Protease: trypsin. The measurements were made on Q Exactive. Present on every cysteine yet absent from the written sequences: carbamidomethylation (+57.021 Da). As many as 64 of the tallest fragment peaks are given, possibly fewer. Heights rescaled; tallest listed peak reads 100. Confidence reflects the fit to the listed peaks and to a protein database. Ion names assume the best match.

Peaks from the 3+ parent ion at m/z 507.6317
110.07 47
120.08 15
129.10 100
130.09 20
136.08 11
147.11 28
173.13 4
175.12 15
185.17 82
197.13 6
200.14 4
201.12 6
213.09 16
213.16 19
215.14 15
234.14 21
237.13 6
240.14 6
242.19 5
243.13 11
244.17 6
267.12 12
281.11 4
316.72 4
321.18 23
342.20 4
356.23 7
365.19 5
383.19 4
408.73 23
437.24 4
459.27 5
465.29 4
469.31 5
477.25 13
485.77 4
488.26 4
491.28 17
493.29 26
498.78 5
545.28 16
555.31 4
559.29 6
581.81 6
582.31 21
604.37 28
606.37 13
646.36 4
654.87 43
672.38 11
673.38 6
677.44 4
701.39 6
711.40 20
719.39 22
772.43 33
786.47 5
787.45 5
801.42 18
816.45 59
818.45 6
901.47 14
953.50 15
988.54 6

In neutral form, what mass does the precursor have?
The m/z less the proton mass (1.00728), all multiplied by 3, is 1519.873 Da.

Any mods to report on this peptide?
None to report.

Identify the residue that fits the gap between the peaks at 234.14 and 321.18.
Measured gap 87.04 versus residue mass 87.03: a match to serine (S).

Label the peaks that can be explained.
147.11 (y1+ +K), 234.14 (y2+ +S), 321.18 (y3+ +S), 491.28 (y5+ +GI), 604.37 (y6+ +I), 719.39 (y7+ +D), 816.45 (y8+ +P), 408.73 (y8++), 953.50 (y9+ +H), 477.25 (y9++), 654.87 (y12++ +KQV), 711.40 (y13++ +L), 213.16 (b2+ +VL), 469.31 (b4+ +KQ), 459.27 (b8++), 129.10 (y1-H2O+), 130.09 (y1-NH3+), 701.39 (y7-H2O+), 581.81 (y11-H2O++), 582.31 (y11-NH3++), 646.36 (y12-NH3++), 185.17 (a2+), 173.13 (int(IS-CO)), 201.12 (int(IS)), 213.09 (int(PD)), 237.13 (int(VH)), 242.19 (int(LK)), 356.23 (int(KQV)), 365.19 (int(QVH)), 383.19 (int(PDIG)), 493.29 (int(KQVH)), 110.07 (H immonium)

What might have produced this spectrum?
VLKQVHPDIGISSK [high]

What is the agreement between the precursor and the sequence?
theoretical_mz=507.6314; error=+0.7 ppm.

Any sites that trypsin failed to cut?
1, namely after K3.

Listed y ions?
y1, y2, y3, y5, y6, y7, y8, y9, y12 and y13.

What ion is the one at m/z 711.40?
The ion at m/z 711.40 is y13++, corresponding to the last 13 residues (LKQVHPDIGISSK), charge 2+.